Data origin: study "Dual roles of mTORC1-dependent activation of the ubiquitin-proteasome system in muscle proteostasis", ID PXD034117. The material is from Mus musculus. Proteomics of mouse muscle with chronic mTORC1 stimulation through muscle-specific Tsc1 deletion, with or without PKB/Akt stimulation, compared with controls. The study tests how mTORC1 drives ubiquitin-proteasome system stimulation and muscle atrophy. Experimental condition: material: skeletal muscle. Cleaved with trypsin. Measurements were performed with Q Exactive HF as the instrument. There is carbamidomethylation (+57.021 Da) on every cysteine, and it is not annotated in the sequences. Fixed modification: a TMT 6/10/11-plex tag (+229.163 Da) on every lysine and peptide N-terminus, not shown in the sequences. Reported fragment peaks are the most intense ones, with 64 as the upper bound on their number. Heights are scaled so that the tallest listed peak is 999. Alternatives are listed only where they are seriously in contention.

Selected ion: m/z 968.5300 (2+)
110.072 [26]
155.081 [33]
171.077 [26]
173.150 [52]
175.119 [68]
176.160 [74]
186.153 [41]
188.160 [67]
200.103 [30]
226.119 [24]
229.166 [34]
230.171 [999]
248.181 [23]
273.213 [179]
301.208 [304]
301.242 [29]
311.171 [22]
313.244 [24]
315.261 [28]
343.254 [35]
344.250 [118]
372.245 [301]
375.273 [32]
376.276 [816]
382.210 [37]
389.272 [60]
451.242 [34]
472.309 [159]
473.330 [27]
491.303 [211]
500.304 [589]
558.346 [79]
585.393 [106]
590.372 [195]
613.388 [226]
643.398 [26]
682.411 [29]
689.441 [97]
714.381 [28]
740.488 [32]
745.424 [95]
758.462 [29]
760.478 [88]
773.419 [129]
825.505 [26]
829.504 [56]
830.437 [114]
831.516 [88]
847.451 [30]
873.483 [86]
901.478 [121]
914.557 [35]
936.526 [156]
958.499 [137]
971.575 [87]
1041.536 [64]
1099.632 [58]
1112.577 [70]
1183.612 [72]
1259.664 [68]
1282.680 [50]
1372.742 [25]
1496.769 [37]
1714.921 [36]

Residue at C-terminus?
Lysine, written K.

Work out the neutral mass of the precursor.
1935.045 Da, from (m/z − 1.00728) × 2.

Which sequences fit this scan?
AAQLCGAGM(+15.99)AAVVDK
Match confidence: 0.99
Close rivals: -

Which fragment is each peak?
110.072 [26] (?)
155.081 [33] (?)
171.077 [26] (?)
173.150 [52] (?)
175.119 [68] (?)
176.160 [74] (?)
186.153 [41] (?)
188.160 [67] (?)
200.103 [30] (AQ internal)
226.119 [24] (?)
229.166 [34] (?)
230.171 [999] (tag ion)
248.181 [23] (?)
273.213 [179] (a1)
301.208 [304] (b1)
301.242 [29] (?)
311.171 [22] (?)
313.244 [24] (?)
315.261 [28] (?)
343.254 [35] (?)
344.250 [118] (a2)
372.245 [301] (b2)
375.273 [32] (?)
376.276 [816] (y1)
382.210 [37] (?)
389.272 [60] (?)
451.242 [34] (?)
472.309 [159] (a3)
473.330 [27] (?)
491.303 [211] (y2)
500.304 [589] (b3)
558.346 [79] (?)
585.393 [106] (a4)
590.372 [195] (y3)
613.388 [226] (b4)
643.398 [26] (?)
682.411 [29] (?)
689.441 [97] (y4)
714.381 [28] (?)
740.488 [32] (?)
745.424 [95] (a5)
758.462 [29] (?)
760.478 [88] (y5)
773.419 [129] (b5)
825.505 [26] (?)
829.504 [56] (?)
830.437 [114] (b6)
831.516 [88] (y6)
847.451 [30] (?)
873.483 [86] (a7)
901.478 [121] (b7)
914.557 [35] (y7-CH4SO)
936.526 [156] (precursor-CH4SO²⁺)
958.499 [137] (b8)
971.575 [87] (y8-CH4SO)
1041.536 [64] (b9-CH4SO)
1099.632 [58] (y10-CH4SO)
1112.577 [70] (b10-CH4SO)
1183.612 [72] (b11-CH4SO)
1259.664 [68] (y11-CH4SO)
1282.680 [50] (b12-CH4SO)
1372.742 [25] (y12-CH4SO)
1496.769 [37] (b14-CH4SO)
1714.921 [36] (?)

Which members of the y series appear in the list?
y1, y2, y3, y4, y5 and y6.